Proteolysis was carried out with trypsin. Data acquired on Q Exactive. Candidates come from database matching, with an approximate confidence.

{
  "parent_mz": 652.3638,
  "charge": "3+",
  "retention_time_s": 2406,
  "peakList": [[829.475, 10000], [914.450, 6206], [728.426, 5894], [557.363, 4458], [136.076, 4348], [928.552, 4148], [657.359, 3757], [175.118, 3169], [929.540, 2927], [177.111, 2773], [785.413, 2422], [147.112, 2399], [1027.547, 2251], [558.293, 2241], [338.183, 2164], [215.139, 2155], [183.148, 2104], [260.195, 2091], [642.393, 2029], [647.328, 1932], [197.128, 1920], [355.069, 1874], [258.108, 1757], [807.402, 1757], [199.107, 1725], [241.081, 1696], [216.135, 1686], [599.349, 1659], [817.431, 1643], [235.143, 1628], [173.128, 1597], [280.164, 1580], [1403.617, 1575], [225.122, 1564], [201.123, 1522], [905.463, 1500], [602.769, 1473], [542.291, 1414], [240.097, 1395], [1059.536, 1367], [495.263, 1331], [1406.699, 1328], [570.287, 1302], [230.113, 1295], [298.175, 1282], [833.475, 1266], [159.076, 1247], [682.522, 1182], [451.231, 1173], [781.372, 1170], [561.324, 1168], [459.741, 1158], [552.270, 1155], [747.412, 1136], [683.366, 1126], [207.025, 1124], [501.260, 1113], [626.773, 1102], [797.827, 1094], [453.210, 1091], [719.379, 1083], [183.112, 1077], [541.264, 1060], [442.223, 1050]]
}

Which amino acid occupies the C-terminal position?
Lysine (K)

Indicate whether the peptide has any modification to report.
The answer is no.

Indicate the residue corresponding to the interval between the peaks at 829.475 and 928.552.
Taking the difference yields 99.077, in agreement with valine (V), residue mass 99.068.

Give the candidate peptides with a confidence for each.
SKVDQVQEIVTGNPTVIK
Certainty: 99%

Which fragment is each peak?
  147.112 y1
  199.107 b2-NH3
  216.135 b2
  260.195 y2
  298.175 b3-NH3
  541.264 b5-NH3
  557.363 y5
  558.293 b5
  657.359 b6
  728.426 y7
  785.413 b7
  829.475 y8
  914.450 b8
  928.552 y9
  1027.547 b9